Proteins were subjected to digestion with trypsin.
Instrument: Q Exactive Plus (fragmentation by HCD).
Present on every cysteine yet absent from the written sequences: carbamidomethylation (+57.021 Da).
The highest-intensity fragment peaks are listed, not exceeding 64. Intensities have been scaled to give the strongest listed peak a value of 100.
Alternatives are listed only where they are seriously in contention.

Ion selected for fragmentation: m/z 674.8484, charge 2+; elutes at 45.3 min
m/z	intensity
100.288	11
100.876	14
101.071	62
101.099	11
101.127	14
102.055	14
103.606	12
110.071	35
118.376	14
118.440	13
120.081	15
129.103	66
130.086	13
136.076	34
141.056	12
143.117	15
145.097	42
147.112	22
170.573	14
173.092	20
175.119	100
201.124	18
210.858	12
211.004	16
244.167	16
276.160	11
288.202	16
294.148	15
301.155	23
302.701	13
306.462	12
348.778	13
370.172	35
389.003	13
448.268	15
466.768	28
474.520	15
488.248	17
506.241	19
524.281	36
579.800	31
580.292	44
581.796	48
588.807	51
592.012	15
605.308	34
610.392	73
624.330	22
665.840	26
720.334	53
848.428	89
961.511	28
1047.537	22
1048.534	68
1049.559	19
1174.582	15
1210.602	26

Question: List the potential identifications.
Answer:
#1 TAQSIKDVMAER [almost certain]

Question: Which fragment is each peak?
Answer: [(175.119, "y1"), (506.241, "y4"), (605.308, "y5"), (720.334, "y6"), (848.428, "y7"), (961.511, "y8"), (1048.534, "y9"), (588.807, "y10(2+)"), (624.330, "y11(2+)"), (173.092, "b2"), (301.155, "b3"), (1174.582, "b11"), (579.800, "y10-H2O(2+)"), (580.292, "y10-NH3(2+)"), (370.172, "b4-H2O"), (145.097, "a2"), (665.840, "prec-H2O(2+)"), (201.124, "internal-SI"), (101.071, "Imm-Q"), (102.055, "Imm-E")]